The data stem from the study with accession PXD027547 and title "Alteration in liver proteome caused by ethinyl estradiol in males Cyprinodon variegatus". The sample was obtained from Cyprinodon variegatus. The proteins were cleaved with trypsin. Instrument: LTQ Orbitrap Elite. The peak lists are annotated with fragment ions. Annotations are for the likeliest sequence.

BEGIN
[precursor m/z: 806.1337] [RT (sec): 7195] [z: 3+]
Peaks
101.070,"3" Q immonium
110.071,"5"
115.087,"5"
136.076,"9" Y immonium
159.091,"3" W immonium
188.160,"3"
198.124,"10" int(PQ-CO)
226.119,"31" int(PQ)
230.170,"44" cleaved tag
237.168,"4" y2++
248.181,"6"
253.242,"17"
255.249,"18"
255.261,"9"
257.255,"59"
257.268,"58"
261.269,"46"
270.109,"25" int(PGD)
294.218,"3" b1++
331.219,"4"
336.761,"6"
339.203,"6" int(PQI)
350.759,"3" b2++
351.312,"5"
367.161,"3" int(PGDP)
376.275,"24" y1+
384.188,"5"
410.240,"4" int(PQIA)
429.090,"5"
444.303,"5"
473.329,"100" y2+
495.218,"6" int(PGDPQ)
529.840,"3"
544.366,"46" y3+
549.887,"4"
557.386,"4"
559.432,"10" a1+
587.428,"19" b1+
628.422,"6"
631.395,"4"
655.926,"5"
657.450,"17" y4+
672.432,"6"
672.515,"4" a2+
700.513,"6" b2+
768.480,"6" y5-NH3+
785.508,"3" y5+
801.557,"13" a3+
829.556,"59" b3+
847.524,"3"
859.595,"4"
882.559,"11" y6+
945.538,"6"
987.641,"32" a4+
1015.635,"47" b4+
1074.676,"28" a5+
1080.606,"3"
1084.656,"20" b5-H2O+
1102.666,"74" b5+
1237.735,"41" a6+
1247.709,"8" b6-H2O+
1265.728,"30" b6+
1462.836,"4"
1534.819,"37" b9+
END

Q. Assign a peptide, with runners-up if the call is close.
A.
1. [TMT6plex]-K[TMT6plex]IEWSYPGDPQIAPK[TMT6plex] (99%)

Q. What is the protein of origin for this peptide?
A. Zona pellucida sperm-binding protein 3 (A0A3Q2E210), residues 44 to 58 (shared; other genes: 1).